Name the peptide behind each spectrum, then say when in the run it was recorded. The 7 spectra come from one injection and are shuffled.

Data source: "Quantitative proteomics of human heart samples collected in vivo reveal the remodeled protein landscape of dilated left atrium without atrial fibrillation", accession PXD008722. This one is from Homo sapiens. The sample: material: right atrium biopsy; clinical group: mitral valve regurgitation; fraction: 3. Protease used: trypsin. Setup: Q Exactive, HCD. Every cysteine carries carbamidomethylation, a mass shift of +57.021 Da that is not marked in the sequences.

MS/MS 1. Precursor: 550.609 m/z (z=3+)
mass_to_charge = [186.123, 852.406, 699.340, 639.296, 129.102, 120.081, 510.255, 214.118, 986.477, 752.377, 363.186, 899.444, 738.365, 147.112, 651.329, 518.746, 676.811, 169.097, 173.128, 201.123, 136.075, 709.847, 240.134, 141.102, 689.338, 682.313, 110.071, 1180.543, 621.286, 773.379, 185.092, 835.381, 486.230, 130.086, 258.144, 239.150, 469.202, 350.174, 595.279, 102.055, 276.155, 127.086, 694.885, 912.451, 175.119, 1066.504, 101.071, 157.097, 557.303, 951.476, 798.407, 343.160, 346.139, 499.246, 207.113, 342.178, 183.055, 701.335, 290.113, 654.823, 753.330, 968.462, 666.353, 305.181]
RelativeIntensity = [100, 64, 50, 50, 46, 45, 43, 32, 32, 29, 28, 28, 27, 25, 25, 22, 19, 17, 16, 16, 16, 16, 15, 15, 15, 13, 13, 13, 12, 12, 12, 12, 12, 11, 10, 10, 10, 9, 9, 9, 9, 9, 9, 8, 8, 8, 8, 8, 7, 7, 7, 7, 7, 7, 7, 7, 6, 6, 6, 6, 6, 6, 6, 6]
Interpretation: NVQKNDVNVEFSEK (prob. 0.99)
Annotation: 186.123 a2, 852.406 y7, 699.340 b6, 639.296 y5, 129.102 y1-18, 120.081 imm F, 510.255 y4, 214.118 b2, 363.186 y3, 738.365 y6, 147.112 y1, 709.847 y12-18(2+), 682.313 b6-17, 1180.543 y10, 621.286 y5-18, 835.381 y7-17, 486.230 int QKND, 130.086 y1-17, 258.144 y2-18, 350.174 b6(2+), 102.055 imm E, 276.155 y2, 912.451 b8, 1066.504 y9, 101.071 imm Q, 951.476 y8, 798.407 b7, 343.160 int NVE, 342.178 b3, 654.823 y11(2+)
Further peaks fit a co-eluting peptide: ISFTGSTTTGK/2 at m/z 550.29, with 201.123 b2, 305.181 y3, 651.329 y7, 752.377 y8, 899.444 y9, 986.477 y10
RT (min): 22.6

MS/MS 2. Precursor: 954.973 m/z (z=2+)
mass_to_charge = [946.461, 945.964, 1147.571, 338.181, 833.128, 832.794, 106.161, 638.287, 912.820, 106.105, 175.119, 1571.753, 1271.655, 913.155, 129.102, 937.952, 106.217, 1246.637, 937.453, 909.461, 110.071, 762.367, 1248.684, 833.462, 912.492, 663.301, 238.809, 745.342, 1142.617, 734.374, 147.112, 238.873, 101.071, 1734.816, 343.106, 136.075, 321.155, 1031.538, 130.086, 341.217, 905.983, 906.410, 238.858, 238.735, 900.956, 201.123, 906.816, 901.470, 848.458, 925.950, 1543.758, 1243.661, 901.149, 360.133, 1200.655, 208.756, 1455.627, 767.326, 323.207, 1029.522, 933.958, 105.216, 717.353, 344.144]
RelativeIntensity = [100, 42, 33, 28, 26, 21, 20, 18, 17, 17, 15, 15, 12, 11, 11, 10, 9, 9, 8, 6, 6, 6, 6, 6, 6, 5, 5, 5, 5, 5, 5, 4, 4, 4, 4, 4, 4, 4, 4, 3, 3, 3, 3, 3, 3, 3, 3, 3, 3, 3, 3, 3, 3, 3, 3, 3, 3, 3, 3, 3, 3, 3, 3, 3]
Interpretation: QCAFRVPGLIEGNEYR (prob. 0.99)
Annotation: 946.461 p-17(2+), 945.964 p-18(2+), 1147.571 y10, 338.181 y2, 638.287 y5, 175.119 y1, 1571.753 b14, 1271.655 b11, 1246.637 y11, 762.367 b6, 663.301 b5, 745.342 b6-17, 1142.617 b10, 734.374 a6, 101.071 a1, 1734.816 b15, 343.106 b3-17, 136.075 imm Y, 321.155 y2-17, 1543.758 a14, 1243.661 a11, 360.133 b3, 767.326 y6, 1029.522 b9
RT (min): 46.7

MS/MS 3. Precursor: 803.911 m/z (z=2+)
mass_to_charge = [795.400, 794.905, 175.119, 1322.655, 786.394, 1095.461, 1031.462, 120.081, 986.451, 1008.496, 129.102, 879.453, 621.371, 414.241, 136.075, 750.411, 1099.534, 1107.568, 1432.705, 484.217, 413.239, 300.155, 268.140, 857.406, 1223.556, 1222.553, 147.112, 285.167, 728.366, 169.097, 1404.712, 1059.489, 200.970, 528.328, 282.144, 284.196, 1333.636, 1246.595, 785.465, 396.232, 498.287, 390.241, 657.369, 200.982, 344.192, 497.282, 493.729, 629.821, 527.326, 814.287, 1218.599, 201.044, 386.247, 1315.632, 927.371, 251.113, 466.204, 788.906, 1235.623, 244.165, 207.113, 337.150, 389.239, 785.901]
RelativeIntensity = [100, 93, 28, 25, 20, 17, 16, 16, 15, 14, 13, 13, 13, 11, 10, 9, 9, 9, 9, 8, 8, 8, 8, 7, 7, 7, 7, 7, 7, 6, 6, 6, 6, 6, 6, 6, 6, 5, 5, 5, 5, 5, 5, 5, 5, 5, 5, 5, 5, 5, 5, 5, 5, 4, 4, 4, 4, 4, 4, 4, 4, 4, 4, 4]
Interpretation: QRSQVEEELFSVR (prob. 0.99)
Annotation: 795.400 p-17(2+), 794.905 p-18(2+), 175.119 y1, 1322.655 y11, 120.081 imm F, 986.451 b8, 1008.496 y8, 879.453 y7, 621.371 y5, 750.411 y6, 1099.534 b9, 1107.568 y9, 1432.705 b12, 268.140 b2-17, 857.406 b7, 285.167 b2, 728.366 b6, 1404.712 a12, 1333.636 b11, 1246.595 b10, 344.192 y3-17, 493.729 b8(2+), 1218.599 y10-17, 1315.632 b11-18, 1235.623 y10
RT (min): 38.7

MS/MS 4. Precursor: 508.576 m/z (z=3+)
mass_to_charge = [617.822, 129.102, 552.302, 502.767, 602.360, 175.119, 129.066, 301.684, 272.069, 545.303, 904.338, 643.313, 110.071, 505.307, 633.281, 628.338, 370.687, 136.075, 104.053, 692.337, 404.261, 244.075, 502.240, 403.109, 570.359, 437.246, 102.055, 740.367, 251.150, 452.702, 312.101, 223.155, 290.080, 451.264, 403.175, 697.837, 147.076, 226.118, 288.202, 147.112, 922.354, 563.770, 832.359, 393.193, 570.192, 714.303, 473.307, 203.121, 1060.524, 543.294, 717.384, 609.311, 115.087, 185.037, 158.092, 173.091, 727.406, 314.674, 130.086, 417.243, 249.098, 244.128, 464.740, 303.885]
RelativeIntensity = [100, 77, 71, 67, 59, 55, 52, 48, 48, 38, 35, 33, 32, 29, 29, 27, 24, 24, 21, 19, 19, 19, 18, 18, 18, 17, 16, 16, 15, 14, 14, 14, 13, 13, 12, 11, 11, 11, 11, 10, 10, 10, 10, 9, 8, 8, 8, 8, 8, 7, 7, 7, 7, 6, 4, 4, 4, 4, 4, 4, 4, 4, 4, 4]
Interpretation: ECMVMRDPTTKR (prob. 0.99)
Annotation: 617.822 y10(2+), 552.302 y9(2+), 502.767 y8(2+), 602.360 y5, 175.119 y1, 301.684 y5(2+), 272.069 b2-18, 904.338 b7-18, 505.307 y4, 104.053 imm M, 404.261 y3, 502.240 int VMRD, 403.109 b3-18, 437.246 y7(2+), 102.055 a1, 290.080 b2, 403.175 int MRD, 697.837 y11(2+), 922.354 b7, 543.294 y9-18(2+), 717.384 y6, 609.311 y10-17(2+), 158.092 y1-17
RT (min): 15.6

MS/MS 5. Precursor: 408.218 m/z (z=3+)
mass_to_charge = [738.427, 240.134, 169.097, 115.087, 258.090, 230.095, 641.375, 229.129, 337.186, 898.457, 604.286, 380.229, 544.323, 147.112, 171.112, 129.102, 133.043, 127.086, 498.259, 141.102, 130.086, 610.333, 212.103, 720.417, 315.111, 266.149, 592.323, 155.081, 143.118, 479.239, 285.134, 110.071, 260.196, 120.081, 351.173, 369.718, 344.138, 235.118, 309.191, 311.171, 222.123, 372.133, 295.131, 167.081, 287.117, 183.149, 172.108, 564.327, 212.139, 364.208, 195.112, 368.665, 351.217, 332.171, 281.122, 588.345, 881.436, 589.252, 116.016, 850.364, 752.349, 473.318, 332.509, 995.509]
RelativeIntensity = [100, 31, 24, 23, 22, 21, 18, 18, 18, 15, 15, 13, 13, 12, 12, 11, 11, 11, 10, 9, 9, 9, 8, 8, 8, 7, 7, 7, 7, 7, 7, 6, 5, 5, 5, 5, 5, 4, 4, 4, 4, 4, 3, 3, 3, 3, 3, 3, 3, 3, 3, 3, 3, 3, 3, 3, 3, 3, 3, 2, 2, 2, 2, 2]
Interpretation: LGGPCPPHFLK (prob. 0.99)
Annotation: 738.427 y6, 641.375 y5, 898.457 y7, 544.323 y4, 147.112 y1, 171.112 b2, 129.102 y1-18, 133.043 imm C(cam), 498.259 y8(2+), 130.086 y1-17, 212.103 int GGP, 315.111 int GPC, 592.323 int PPHFL, 143.118 a2, 479.239 int PPHF, 110.071 imm H, 260.196 y2, 120.081 imm F, 369.718 y6(2+), 372.133 int GGPC, 332.171 int PPH, 881.436 y7-17, 589.252 int PCPPH, 332.509 y8(3+), 995.509 y8
RT (min): 30.8

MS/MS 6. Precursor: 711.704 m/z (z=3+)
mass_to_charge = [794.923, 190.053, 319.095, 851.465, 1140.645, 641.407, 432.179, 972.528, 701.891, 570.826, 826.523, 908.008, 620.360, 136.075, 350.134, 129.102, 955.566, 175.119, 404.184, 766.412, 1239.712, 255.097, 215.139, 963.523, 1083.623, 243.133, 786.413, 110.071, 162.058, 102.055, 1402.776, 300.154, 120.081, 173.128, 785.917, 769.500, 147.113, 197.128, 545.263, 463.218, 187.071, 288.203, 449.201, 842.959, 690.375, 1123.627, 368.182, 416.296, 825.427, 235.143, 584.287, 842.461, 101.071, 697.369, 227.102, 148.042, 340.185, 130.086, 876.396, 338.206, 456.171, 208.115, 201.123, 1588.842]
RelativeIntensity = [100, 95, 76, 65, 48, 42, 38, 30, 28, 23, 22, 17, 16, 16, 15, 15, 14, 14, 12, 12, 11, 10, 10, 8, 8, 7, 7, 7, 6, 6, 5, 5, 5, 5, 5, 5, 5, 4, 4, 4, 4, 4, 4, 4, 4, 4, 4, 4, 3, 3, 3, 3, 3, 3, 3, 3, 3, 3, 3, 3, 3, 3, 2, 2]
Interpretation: (+42.01)-M(+15.99)ELLGEYVGQEGKPQKLR (prob. 0.99)
Annotation: 794.923 y14(2+), 190.053 b1, 319.095 b2, 851.465 y15(2+), 1140.645 y10, 641.407 y5, 432.179 b3, 972.528 y17(2+), 701.891 y12(2+), 570.826 y10(2+), 826.523 y7, 908.008 y16(2+), 620.360 y11(2+), 136.075 imm Y, 350.134 int GEY, 955.566 y8, 175.119 y1, 404.184 a3, 766.412 y13(2+), 1239.712 y11, 255.097 b2-64, 215.139 int EL-28, 963.523 y17-18(2+), 1083.623 y9, 243.133 int EL, 786.413 y14-17(2+), 162.058 a1, 102.055 imm E, 1402.776 y12, 300.154 int LGE, 785.917 y14-18(2+), 769.500 y6, 545.263 b4, 463.218 int LGEY, 187.071 int GE, 288.203 y2, 449.201 int GEYV, 842.959 y15-17(2+), 690.375 p-64(3+), 1123.627 y10-17, 368.182 b3-64, 416.296 y3, 842.461 y15-18(2+), 101.071 imm Q, 1588.842 y14
RT (min): 47.0

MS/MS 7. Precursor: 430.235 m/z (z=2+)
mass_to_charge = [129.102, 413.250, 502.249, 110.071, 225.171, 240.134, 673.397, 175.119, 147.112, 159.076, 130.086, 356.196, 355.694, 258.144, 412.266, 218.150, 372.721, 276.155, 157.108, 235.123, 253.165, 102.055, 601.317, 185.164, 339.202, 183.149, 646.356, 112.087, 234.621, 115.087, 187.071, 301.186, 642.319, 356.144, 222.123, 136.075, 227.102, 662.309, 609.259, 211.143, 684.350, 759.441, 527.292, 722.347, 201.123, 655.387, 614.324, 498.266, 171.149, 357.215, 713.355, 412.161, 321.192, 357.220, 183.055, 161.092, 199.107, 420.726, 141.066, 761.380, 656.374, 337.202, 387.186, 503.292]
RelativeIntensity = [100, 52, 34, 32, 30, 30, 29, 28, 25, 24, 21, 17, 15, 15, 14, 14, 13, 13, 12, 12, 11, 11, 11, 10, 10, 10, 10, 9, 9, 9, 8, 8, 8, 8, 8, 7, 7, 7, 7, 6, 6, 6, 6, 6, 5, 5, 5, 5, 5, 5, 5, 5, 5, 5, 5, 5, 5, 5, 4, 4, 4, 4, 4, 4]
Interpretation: DAGIREAK (prob. 0.98)
Annotation: 129.102 y1-18, 673.397 y6, 147.112 y1, 159.076 a2, 130.086 y1-17, 218.150 y2, 372.721 y7(2+), 102.055 imm E, 112.087 imm R-17, 187.071 b2, 642.319 b6, 201.123 y2-17, 655.387 y6-18, 614.324 a6, 713.355 b7, 656.374 y6-17, 337.202 y6(2+), 503.292 y4
RT (min): 6.4